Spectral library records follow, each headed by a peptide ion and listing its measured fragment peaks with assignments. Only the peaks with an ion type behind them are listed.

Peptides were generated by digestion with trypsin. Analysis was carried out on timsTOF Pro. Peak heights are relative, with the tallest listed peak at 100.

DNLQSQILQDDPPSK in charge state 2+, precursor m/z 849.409
• (230.072 16) b(2)+
• (331.189 22) y(3)+
• (343.156 22) b(3)+
• (428.247 100) y(4)+
• (453.209 21) b(4)-H2O+
• (471.219 29) b(4)+
• (540.238 18) b(5)-H2O+
• (541.230 19) b(5)-NH3+
• (558.243 45) b(5)+
• (658.294 23) y(6)+
• (782.356 20) b(7)-NH3+
• (786.346 51) y(7)+
• (799.384 49) b(7)+
• (899.438 63) y(8)+
• (912.462 21) b(8)+
• (1012.519 15) y(9)+
• (1227.610 63) y(11)+
• (1355.652 14) y(12)+
Probability correct: 99%

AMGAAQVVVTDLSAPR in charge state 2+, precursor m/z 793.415
• (260.104 14) b(3)+
• (271.136 4) internal AAQ
• (272.168 5) y(2)+
• (299.166 3) internal AQV
• (303.145 7) a(4)+
• (326.177 4) y(3)-NH3+
• (328.158 4) internal GAAQ
• (331.140 12) b(4)+
• (343.205 7) y(3)+
• (374.181 8) a(5)+
• (402.176 18) b(5)+
• (430.235 11) y(4)+
• (502.238 4) a(6)+
• (513.209 8) b(6)-NH3+
• (526.292 7) y(5)-NH3+
• (530.234 32) b(6)+
• (543.319 18) y(5)+
• (592.833 4) y(11)++
• (601.306 13) a(7)+
• (611.290 6) b(7)-H2O+
• (612.280 12) b(7)-NH3+
• (629.300 56) b(7)+
• (658.344 23) y(6)+
• (692.380 3) y(14)++
• (700.373 7) a(8)+
• (711.347 5) b(8)-NH3+
• (728.368 27) b(8)+
• (759.392 59) y(7)+
• (784.409 7) precursor-H2O++
• (784.907 8) precursor-NH3++
• (827.437 16) b(9)+
• (858.459 69) y(8)+
• (928.481 5) b(10)+
• (939.517 3) y(9)-H2O+
• (957.526 100) y(9)+
• (1056.594 45) y(10)+
• (1167.634 5) y(11)-NH3+
• (1184.651 24) y(11)+
• (1255.687 13) y(12)+
• (1383.743 3) y(14)+
Probability correct: 99%

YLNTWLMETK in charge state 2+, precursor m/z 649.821
• (249.156 28) a(2)+
• (277.150 10) b(2)+
• (377.199 11) y(3)+
• (383.205 10) internal TWL-H2O
• (391.194 15) b(3)+
• (401.213 17) internal TWL
• (402.173 18) internal NTW
• (492.242 12) b(4)+
• (502.739 18) y(8)-H2O++
• (503.234 8) y(8)-NH3++
• (508.234 61) y(4)+
• (515.257 12) internal LNTW
• (559.778 9) y(9)-NH3++
• (603.312 9) y(5)-H2O+
• (621.319 28) y(5)+
• (807.397 37) y(6)+
• (908.442 47) y(7)+
• (1004.478 10) y(8)-H2O+
• (1022.483 100) y(8)+
Probability correct: 99%